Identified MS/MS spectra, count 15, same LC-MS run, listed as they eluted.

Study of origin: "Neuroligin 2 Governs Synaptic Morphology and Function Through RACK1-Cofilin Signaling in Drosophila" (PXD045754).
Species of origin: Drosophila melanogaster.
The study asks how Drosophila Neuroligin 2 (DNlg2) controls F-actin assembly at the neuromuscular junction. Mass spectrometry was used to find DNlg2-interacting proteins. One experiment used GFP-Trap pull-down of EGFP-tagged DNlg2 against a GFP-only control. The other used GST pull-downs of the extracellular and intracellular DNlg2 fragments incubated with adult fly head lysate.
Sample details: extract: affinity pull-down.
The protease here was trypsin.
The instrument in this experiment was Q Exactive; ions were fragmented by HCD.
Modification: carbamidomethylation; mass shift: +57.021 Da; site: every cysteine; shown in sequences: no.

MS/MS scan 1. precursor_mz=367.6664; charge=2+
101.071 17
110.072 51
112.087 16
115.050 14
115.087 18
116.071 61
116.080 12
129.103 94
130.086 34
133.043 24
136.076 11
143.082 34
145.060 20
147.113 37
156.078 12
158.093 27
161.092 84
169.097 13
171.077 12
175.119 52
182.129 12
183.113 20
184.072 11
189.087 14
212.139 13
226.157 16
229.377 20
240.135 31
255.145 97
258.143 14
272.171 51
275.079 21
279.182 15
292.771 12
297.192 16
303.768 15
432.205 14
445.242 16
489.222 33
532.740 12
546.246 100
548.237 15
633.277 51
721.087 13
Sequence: TSGGCPR
Confidence: 0.99
Close rivals: none found
Cleavages seen: 6 of 6
Protein: Muscle LIM protein Mlp84B (Mlp84B, Q24400)
Annotation: 112.087 -> immonium R-NH3, 115.050 -> internal GG, 133.043 -> immonium C(cam), 145.060 -> internal SG, 158.093 -> y1-NH3, 161.092 -> a2, 171.077 -> b2-H2O, 175.119 -> y1, 189.087 -> b2, 255.145 -> y2-NH3, 272.171 -> y2, 275.079 -> internal GGC, 432.205 -> y3, 489.222 -> y4, 546.246 -> y5, 633.277 -> y6

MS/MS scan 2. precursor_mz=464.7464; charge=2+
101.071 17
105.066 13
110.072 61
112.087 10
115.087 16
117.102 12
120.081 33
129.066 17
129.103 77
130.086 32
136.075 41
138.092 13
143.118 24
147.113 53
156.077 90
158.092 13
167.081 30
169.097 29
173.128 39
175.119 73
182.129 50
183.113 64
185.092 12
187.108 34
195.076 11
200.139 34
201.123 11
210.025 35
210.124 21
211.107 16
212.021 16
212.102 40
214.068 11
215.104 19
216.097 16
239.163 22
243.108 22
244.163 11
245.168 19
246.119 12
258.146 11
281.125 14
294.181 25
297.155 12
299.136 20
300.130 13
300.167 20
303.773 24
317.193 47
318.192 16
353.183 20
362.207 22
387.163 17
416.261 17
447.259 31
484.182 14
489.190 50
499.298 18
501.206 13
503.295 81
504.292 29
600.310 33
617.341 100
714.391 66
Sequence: VDPNSVAAR
Confidence: 0.99
Close rivals: none found
Cleavages seen: 6 of 8
Protein: LD20793p (PeriA, O17452)
Annotation: 112.087 -> immonium R-NH3, 158.092 -> y1-NH3, 175.119 -> y1, 187.108 -> a2, 215.104 -> b2, 258.146 -> internal SVA, 281.125 -> internal PNS-H2O, 299.136 -> internal PNS, 300.167 -> y3-NH3, 317.193 -> y3, 416.261 -> y4, 503.295 -> y5, 600.310 -> y6-NH3, 617.341 -> y6, 714.391 -> y7

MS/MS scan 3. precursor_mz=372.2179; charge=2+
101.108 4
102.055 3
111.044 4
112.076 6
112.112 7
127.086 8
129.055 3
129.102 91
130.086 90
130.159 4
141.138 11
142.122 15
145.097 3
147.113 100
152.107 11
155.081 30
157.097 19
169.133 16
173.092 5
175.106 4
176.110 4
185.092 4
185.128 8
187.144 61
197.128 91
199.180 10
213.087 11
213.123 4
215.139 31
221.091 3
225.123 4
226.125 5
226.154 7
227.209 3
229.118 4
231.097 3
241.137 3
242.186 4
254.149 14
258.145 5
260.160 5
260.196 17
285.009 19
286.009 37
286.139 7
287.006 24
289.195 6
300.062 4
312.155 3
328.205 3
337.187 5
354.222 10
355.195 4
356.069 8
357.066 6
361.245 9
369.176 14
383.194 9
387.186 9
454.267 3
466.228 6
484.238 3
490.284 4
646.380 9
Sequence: PGVETIK
Confidence: 0.99
Close rivals: none found
Cleavages seen: 6 of 6
Protein: Eukaryotic translation initiation factor 3 subunit G-1 (eIF3g1, Q9W4X7)
Annotation: 101.108 -> immonium K, 102.055 -> immonium E, 127.086 -> a2, 129.102 -> y1-H2O, 130.086 -> y1-NH3, 147.113 -> y1, 155.081 -> b2, 226.154 -> a3, 242.186 -> y2-H2O, 254.149 -> b3, 260.196 -> y2, 286.139 -> internal GVE, 355.195 -> a4, 361.245 -> y3, 383.194 -> b4, 387.186 -> internal GVET, 466.228 -> b5-H2O, 484.238 -> b5, 490.284 -> y4, 646.380 -> y6

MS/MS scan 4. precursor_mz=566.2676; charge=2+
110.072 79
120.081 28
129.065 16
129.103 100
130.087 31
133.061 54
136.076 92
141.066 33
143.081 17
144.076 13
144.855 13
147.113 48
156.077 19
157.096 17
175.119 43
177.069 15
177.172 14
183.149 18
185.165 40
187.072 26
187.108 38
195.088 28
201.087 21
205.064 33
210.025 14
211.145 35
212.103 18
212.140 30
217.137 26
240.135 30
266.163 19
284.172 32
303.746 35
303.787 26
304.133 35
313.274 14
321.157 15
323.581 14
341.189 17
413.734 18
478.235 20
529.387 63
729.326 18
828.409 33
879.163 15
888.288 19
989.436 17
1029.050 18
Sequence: M(+15.99)GVVECVGHK
Confidence: 0.99
Close rivals: none found
Cleavages seen: 6 of 9
Annotation: 110.072 -> immonium H, 129.103 -> y1-H2O, 130.087 -> y1-NH3, 141.066 -> b2-CH4SO, 147.113 -> y1, 177.069 -> a2, 205.064 -> b2, 240.135 -> b3-CH4SO, 266.163 -> y2-H2O, 284.172 -> y2, 304.133 -> b3, 341.189 -> y3, 729.326 -> y6, 828.409 -> y7

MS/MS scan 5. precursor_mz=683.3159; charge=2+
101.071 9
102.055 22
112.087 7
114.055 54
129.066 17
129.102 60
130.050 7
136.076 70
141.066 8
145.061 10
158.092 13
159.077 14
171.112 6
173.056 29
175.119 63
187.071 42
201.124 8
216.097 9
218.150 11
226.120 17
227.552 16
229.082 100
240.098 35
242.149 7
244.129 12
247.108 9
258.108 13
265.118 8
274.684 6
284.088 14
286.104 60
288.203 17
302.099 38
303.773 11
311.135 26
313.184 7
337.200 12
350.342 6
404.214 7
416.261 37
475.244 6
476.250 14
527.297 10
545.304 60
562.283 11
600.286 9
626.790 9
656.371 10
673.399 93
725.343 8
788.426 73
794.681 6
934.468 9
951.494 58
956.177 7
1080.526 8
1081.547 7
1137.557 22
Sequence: (+42.01)-ADGEYDKEQLR
Confidence: 0.99
Close rivals: none found
Cleavages seen: 10 of 10
Protein: RH03361p (TpnC4, Q8SZM6)
Annotation: 101.071 -> immonium Q, 102.055 -> immonium E, 112.087 -> immonium R-NH3, 114.055 -> b1, 136.076 -> immonium Y, 145.061 -> internal DG-CO, 158.092 -> y1-NH3, 159.077 -> internal GE-CO, 173.056 -> internal DG, 175.119 -> y1, 187.071 -> internal GE, 229.082 -> b2, 242.149 -> internal QL, 244.129 -> internal DK, 258.108 -> a3, 284.088 -> internal DGE-H2O, 286.104 -> b3, 288.203 -> y2, 302.099 -> internal DGE, 337.200 -> y5^2, 416.261 -> y3, 476.250 -> y7^2, 527.297 -> y4-H2O, 545.304 -> y4, 626.790 -> y10^2, 656.371 -> y5-NH3, 673.399 -> y5, 788.426 -> y6, 934.468 -> y7-NH3, 951.494 -> y7, 1080.526 -> y8, 1137.557 -> y9

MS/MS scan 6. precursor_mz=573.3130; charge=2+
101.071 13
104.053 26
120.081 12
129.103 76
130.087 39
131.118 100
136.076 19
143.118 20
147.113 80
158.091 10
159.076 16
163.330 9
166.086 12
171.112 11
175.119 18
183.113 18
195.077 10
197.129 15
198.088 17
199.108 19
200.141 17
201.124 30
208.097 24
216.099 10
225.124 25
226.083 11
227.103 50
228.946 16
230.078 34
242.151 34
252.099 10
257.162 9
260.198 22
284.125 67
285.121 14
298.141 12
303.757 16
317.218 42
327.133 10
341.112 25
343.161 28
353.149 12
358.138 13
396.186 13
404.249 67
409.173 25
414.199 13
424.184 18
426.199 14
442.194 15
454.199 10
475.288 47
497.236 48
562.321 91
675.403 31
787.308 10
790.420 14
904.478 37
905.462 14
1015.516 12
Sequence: IQNDISASGLK
Confidence: 0.99
Close rivals: none found
Cleavages seen: 9 of 10
Annotation: 101.071 -> immonium Q, 129.103 -> y1-H2O, 130.087 -> y1-NH3, 147.113 -> y1, 198.088 -> internal ASG-H2O, 216.099 -> internal ASG, 225.124 -> b2-NH3, 242.151 -> b2, 260.198 -> y2, 317.218 -> y3, 343.161 -> internal NDI, 358.138 -> internal QND, 404.249 -> y4, 454.199 -> b4-NH3, 475.288 -> y5, 562.321 -> y6, 675.403 -> y7, 790.420 -> y8, 904.478 -> y9, 1015.516 -> y10-NH3

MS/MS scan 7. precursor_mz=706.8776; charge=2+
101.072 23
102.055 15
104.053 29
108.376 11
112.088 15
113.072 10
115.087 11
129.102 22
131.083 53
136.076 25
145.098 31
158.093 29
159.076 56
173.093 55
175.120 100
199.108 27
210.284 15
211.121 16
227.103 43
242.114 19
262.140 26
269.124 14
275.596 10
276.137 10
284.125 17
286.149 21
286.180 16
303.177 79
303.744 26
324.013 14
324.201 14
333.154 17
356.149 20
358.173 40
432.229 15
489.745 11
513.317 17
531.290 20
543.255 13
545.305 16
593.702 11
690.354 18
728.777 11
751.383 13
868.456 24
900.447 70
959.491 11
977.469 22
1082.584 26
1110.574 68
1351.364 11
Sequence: TALARPEELEQR
Confidence: 0.99
Close rivals: none found
Cleavages seen: 6 of 11
Protein: NADH dehydrogenase [ubiquinone] iron-sulfur protein 4, mitochondrial (ND-18, Q9VWI0)
Annotation: 101.072 -> immonium Q, 102.055 -> immonium E, 112.088 -> immonium R-NH3, 145.098 -> a2, 158.093 -> y1-NH3, 173.093 -> b2, 175.120 -> y1, 199.108 -> internal PE-CO, 227.103 -> internal PE, 286.149 -> y2-NH3, 286.180 -> b3, 303.177 -> y2, 356.149 -> internal PEE, 513.317 -> b5, 545.305 -> y4, 868.456 -> b8, 900.447 -> y7, 1082.584 -> a10, 1110.574 -> b10

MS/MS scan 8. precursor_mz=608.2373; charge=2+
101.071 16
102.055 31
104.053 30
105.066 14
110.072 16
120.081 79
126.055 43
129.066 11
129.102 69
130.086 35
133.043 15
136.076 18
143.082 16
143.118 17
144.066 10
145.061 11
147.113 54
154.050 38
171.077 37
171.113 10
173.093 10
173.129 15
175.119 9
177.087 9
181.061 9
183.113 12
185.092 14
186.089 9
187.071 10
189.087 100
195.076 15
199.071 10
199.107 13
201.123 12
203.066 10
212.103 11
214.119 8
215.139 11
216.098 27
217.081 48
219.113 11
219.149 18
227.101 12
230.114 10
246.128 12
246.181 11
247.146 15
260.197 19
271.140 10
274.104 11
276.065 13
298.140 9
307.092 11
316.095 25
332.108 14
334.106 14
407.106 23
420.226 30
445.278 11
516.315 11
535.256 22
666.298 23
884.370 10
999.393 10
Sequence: SEDSMMDCLK
Confidence: 0.99
Close rivals: none found
Cleavages seen: 7 of 9
Annotation: 102.055 -> immonium E, 104.053 -> immonium M, 129.102 -> y1-H2O, 130.086 -> y1-NH3, 133.043 -> immonium C(cam), 147.113 -> y1, 189.087 -> a2, 199.071 -> b2-H2O, 217.081 -> b2, 260.197 -> y2, 316.095 -> internal DSM-H2O, 332.108 -> b3, 334.106 -> internal DSM, 407.106 -> internal MDC, 420.226 -> y3, 535.256 -> y4, 666.298 -> y5, 884.370 -> y7, 999.393 -> y8

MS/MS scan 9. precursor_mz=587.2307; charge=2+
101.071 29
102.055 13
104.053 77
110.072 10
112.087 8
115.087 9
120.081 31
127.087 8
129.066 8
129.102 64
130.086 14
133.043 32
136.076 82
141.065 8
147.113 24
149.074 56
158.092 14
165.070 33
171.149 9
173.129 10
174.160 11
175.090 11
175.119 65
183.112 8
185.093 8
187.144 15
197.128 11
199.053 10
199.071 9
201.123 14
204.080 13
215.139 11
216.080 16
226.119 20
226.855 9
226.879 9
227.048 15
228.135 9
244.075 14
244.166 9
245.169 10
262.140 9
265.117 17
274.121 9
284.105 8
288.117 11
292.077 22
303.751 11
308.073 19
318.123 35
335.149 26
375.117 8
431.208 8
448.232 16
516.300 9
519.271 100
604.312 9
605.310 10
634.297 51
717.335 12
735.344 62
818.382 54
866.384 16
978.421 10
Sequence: M(+15.99)CMTDALCR
Confidence: 0.98
Close rivals: none found
Cleavages seen: 7 of 8
Protein: Dipeptidase B, isoform A (Dip-B, Q9VFQ9)
Annotation: 104.053 -> immonium M, 112.087 -> immonium R-NH3, 133.043 -> immonium C(cam), 158.092 -> y1-NH3, 175.119 -> y1, 244.075 -> b2-CH4SO, 288.117 -> internal TDA, 308.073 -> b2, 318.123 -> y2-NH3, 335.149 -> y2, 375.117 -> b3-CH4SO, 431.208 -> y3-NH3, 448.232 -> y3, 519.271 -> y4, 634.297 -> y5, 717.335 -> y6-H2O, 735.344 -> y6, 866.384 -> y7

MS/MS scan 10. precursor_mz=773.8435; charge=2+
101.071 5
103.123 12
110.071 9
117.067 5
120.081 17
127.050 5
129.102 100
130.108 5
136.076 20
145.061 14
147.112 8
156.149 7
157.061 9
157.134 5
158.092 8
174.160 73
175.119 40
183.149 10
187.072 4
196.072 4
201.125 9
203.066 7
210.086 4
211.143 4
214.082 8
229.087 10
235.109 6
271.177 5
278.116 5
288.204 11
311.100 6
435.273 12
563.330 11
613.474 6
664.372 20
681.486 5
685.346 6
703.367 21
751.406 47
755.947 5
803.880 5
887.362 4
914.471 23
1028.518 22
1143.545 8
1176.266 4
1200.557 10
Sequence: GSSDGDNYSTQFLR
Confidence: 0.99
Close rivals: none found
Cleavages seen: 11 of 13
Annotation: 101.071 -> immonium Q, 117.067 -> a2, 120.081 -> immonium F, 127.050 -> b2-H2O, 136.076 -> immonium Y, 145.061 -> b2, 158.092 -> y1-NH3, 175.119 -> y1, 203.066 -> internal SD, 214.082 -> b3-H2O, 271.177 -> y2-NH3, 278.116 -> internal NY, 288.204 -> y2, 435.273 -> y3, 563.330 -> y4, 664.372 -> y5, 751.406 -> y6, 914.471 -> y7, 1028.518 -> y8, 1143.545 -> y9, 1200.557 -> y10

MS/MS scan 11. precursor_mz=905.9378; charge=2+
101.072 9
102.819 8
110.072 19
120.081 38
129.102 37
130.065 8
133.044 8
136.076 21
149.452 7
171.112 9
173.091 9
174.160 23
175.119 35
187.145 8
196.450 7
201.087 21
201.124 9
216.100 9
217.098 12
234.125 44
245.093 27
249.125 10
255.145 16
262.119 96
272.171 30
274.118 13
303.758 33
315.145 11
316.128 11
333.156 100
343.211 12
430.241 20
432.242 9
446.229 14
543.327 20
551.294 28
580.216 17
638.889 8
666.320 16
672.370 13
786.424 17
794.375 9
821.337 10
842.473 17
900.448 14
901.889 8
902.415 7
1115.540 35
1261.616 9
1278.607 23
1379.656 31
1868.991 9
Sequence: NFAVTYSQNNELSAPR
Confidence: 0.99
Close rivals: none found
Cleavages seen: 13 of 15
Protein: Glycogen [starch] synthase (Glys, Q9VFC8)
Annotation: 101.072 -> immonium Q, 120.081 -> immonium F, 136.076 -> immonium Y, 171.112 -> internal AV, 175.119 -> y1, 201.124 -> internal VT, 216.100 -> internal SQ, 234.125 -> a2, 245.093 -> b2-NH3, 255.145 -> y2-NH3, 262.119 -> b2, 272.171 -> y2, 315.145 -> b3-H2O, 316.128 -> b3-NH3, 333.156 -> b3, 343.211 -> y3, 430.241 -> y4, 543.327 -> y5, 672.370 -> y6, 786.424 -> y7, 900.448 -> y8, 1115.540 -> y10, 1278.607 -> y11, 1379.656 -> y12

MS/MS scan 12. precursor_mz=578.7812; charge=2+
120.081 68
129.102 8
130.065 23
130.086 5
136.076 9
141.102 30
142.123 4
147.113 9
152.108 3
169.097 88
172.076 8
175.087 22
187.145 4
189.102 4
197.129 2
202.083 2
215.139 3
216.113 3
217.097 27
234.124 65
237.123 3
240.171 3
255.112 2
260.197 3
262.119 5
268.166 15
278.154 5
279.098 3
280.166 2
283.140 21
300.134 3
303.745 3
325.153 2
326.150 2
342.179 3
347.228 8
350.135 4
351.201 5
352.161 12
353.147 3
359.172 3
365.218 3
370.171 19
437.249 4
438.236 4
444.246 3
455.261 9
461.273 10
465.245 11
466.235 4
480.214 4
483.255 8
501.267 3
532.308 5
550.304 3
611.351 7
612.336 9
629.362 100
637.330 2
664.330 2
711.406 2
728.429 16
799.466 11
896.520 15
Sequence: LTYDAISDMK
Confidence: 0.90
Close rivals: none found
Cleavages seen: 5 of 9
Protein: Probable cytochrome P450 6d5 (Cyp6d5, Q9VFP1)
Annotation: 129.102 -> y1-H2O, 130.086 -> y1-NH3, 136.076 -> immonium Y, 147.113 -> y1, 187.145 -> a2, 197.129 -> b2-H2O, 215.139 -> b2, 278.154 -> y2, 480.214 -> y4, 664.330 -> y6
Apparently also in the isolation window: NFPAVPANSLK, charge 2, m/z 579.32; its peaks: 260.197 -> y2, 262.119 -> b2, 347.228 -> y3, 359.172 -> b3, 461.273 -> y4, 532.308 -> y5, 629.362 -> y6, 728.429 -> y7, 799.466 -> y8, 896.520 -> y9

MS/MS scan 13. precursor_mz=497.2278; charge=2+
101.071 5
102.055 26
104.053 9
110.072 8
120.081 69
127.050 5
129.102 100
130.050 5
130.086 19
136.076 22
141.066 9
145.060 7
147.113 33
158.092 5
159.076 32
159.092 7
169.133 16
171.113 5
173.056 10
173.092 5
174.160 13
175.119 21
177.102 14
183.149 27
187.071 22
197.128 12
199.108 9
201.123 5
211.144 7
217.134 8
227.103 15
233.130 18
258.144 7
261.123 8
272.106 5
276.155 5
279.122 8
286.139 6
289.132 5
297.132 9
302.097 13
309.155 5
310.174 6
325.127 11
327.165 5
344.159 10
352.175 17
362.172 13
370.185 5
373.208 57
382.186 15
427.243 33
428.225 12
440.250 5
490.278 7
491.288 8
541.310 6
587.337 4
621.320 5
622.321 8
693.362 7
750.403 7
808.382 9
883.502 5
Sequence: DADAMALMR
Confidence: 0.90
Close rivals: none found
Cleavages seen: 5 of 8
Protein: LD05247p (Dmel\CG8839, Q7K2E1)
Annotation: 104.053 -> immonium M, 158.092 -> y1-NH3, 159.076 -> a2, 175.119 -> y1, 187.071 -> b2, 289.132 -> y2-NH3, 302.097 -> b3, 490.278 -> y4, 621.320 -> y5

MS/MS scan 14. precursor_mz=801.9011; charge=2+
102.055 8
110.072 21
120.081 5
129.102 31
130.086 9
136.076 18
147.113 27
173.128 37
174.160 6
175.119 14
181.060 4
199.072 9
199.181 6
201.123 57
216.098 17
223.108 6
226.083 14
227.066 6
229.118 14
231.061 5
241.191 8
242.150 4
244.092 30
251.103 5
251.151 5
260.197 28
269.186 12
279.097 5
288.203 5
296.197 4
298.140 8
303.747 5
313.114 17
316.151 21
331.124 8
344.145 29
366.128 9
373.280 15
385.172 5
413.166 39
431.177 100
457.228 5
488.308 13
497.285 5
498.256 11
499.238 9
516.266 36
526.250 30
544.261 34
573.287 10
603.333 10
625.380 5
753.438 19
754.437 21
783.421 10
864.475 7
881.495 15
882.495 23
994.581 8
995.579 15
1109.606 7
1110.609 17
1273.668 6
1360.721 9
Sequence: NESYDIQGASHLLR
Confidence: 0.99
Close rivals: none found
Cleavages seen: 9 of 13
Protein: AT02348p (UQCR-C2, Q9VV75)
Annotation: 102.055 -> immonium E, 110.072 -> immonium H, 136.076 -> immonium Y, 175.119 -> y1, 216.098 -> a2, 226.083 -> b2-H2O, 227.066 -> b2-NH3, 244.092 -> b2, 288.203 -> y2, 313.114 -> b3-H2O, 331.124 -> b3, 366.128 -> internal SYD, 625.380 -> y5, 753.438 -> y7, 864.475 -> y8-NH3, 881.495 -> y8, 994.581 -> y9, 1109.606 -> y10

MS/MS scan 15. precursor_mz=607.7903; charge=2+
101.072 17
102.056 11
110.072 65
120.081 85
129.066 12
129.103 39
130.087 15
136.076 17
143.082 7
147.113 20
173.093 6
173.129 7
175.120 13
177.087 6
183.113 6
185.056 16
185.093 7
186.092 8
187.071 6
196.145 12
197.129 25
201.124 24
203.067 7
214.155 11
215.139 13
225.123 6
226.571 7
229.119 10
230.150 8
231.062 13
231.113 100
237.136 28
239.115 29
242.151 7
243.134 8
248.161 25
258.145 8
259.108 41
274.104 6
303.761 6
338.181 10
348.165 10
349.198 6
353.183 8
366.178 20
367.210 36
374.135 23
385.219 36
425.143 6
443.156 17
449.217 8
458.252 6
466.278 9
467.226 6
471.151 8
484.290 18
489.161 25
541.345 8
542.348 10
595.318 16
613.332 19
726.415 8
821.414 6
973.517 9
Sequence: (-17.03)-QFDDLEVHTK
Confidence: 0.99
Close rivals: none found
Cleavages seen: 8 of 9
Annotation: 101.072 -> immonium Q, 102.056 -> immonium E, 110.072 -> immonium H, 120.081 -> immonium F, 129.103 -> y1-H2O, 130.087 -> y1-NH3, 147.113 -> y1, 201.124 -> internal DL-CO, 203.067 -> internal DD-CO, 215.139 -> internal LE-CO, 225.123 -> internal LE-H2O, 229.119 -> internal DL, 230.150 -> y2-H2O, 231.062 -> internal DD, 231.113 -> a2, 237.136 -> internal VH, 239.115 -> internal HT, 243.134 -> internal LE, 248.161 -> y2, 259.108 -> b2, 338.181 -> internal VHT, 348.165 -> internal EVH-H2O, 366.178 -> internal EVH, 367.210 -> y3-H2O, 374.135 -> b3, 385.219 -> y3, 466.278 -> y4-H2O, 467.226 -> internal EVHT, 471.151 -> b4-H2O, 484.290 -> y4, 489.161 -> b4, 595.318 -> y5-H2O, 613.332 -> y5, 726.415 -> y6